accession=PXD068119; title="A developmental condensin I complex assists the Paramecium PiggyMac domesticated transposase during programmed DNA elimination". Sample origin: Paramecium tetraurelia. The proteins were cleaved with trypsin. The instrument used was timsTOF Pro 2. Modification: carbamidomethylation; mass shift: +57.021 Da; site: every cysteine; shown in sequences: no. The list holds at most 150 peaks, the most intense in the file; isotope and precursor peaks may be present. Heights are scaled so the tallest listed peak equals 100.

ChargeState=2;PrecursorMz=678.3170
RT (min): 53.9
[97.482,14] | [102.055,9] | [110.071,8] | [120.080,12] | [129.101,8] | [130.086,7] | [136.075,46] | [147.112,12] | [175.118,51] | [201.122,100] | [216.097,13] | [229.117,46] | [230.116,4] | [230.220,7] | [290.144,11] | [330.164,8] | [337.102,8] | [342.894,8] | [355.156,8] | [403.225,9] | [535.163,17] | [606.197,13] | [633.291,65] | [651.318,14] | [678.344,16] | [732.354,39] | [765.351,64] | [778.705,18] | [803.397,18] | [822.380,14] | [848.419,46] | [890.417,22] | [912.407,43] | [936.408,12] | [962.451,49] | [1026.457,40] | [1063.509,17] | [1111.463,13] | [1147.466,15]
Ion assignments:
175.12 y(1) +R
290.14 y(2) +D
403.23 y(3) +L
651.32 y(5) +TM(ox)
765.35 y(6) +N
912.41 y(7) +F
1026.46 y(8) +N
229.12 b(2) +DL
330.16 b(3) +T
633.29 y(5)-H2O
848.42 y(7)-CH4SO
1063.51 y(9)-CH4SO
201.12 a(2)
216.10 int TN
120.08 imm. F
Call: DLTNFNTM(ox)LDR
Confidence: 99%
Alternative assignments: none in contention
Modified residues: oxidation on M8 | Precursor error: +0.5 ppm | Intensity explained: 58% | Cleavages seen: 8 of 10 | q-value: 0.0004 | Species: Paramecium tetraurelia | Observed mass: 1354.619 Da